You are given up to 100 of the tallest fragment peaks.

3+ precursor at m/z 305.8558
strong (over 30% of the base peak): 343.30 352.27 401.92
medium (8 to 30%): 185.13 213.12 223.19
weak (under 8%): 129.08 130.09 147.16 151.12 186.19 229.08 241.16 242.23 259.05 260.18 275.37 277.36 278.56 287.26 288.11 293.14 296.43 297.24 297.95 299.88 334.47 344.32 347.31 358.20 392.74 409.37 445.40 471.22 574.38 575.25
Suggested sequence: LVEEGKIK [firm]
Modifications: none
Molecular formula: C41H74N10O13
Precursor error: +2.1 ppm
Cleavages seen: 4 of 7
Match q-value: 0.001
Neutral mass: 914.546 Da
Peaks accounted for: y4++ at 223.19, y5+ at 574.38, y6++ at 352.27, y7++ at 401.92, b2+ at 213.12, b4+ at 471.22, y6-H2O++ at 343.30, a2+ at 185.13, precursor-H2O+++ at 299.88

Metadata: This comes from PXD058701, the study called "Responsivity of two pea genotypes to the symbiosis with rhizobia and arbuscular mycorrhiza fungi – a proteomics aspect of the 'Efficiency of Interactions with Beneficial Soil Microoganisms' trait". Origin (species): Lathyrus oleraceus. The study compares root proteome responses of a highly symbiotically responsive pea genotype (k-8274) and a low-responsive genotype (k-3358) grown in non-sterile soil. Plants were left uninoculated, given mineral nitrogen, inoculated with rhizobia, or co-inoculated with rhizobia and arbuscular mycorrhizal fungi, and roots were harvested after four weeks. This deposit holds only a subset of runs (control and rhizobia plus AMF). Experimental condition: strain: k-3358 (low responsive); material: root; treatment: Rhizobium leguminosarum bv. viciae RCAM 1026 + arbuscular mycorrhizal fungi; time: 4 weeks growth; medium: non-sterile soil. The peptides result from digestion with trypsin. MS/MS on LTQ Orbitrap, fragmentation by CID. Fragment masses are of low resolution, good to about 0.5 m/z.